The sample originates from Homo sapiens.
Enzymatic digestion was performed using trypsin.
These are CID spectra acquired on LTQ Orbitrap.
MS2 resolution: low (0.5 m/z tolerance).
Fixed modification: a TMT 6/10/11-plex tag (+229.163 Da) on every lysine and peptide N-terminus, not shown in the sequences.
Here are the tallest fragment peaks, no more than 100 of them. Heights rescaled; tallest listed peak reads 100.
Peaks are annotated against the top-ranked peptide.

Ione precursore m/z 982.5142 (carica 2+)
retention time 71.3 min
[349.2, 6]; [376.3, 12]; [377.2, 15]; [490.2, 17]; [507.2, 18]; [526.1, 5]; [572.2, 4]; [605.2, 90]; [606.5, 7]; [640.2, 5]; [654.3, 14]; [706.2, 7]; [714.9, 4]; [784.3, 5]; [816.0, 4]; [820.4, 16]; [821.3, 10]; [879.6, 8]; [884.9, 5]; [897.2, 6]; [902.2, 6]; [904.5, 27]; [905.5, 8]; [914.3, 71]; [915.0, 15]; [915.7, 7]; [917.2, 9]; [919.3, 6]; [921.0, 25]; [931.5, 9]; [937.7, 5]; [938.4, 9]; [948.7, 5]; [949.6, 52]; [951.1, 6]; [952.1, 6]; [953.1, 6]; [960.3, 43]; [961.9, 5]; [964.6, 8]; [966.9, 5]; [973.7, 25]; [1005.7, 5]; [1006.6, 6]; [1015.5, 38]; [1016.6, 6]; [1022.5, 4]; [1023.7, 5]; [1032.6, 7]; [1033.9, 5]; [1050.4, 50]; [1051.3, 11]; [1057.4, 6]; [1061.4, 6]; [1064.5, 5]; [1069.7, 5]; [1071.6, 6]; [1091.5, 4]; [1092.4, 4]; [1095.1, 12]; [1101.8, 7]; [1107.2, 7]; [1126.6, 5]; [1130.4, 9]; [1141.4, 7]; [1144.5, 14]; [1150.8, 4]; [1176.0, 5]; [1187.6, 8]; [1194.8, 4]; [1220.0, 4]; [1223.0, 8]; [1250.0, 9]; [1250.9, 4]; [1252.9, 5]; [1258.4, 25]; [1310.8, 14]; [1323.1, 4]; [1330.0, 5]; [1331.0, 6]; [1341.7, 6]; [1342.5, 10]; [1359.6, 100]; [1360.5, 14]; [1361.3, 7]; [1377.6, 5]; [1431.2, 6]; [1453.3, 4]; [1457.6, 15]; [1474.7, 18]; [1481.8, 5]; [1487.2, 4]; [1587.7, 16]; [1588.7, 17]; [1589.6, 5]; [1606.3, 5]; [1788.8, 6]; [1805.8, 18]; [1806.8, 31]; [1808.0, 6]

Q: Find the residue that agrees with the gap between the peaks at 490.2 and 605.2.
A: Taking the difference yields 115.0, in agreement with aspartate (D), residue mass 115.0.

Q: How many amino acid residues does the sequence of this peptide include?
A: The peptide is 12 residues long.

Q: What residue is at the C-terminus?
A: K = lysine.

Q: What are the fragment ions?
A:
349.2: a1
376.3: y1
377.2: b1
490.2: b2
507.2: y2
605.2: b3
654.3: y3
706.2: b4
820.4: b5
821.3: b5 isotope
914.3: y5
931.5: b6-H2O
973.7: prec-H2O^2
1015.5: y6
1016.6: y6 isotope
1022.5: a7
1032.6: b7-H2O
1050.4: b7
1051.3: b7 isotope
1126.6: y7-H2O
1130.4: b8-NH3
1144.5: y7
1258.4: y8
1341.7: y9-H2O
1342.5: y9-NH3
1359.6: y9
1360.5: y9 isotope
1457.6: b10 or y10-NH3
1474.7: y10
1587.7: y11

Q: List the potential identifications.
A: FLDTNETPYFMK (very high, 99%)

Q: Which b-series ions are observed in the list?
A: b1, b2, b3, b4, b5 and b7.

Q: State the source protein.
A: X-ray repair cross-complementing protein 5 (XRCC5, P13010), residues 623 to 634.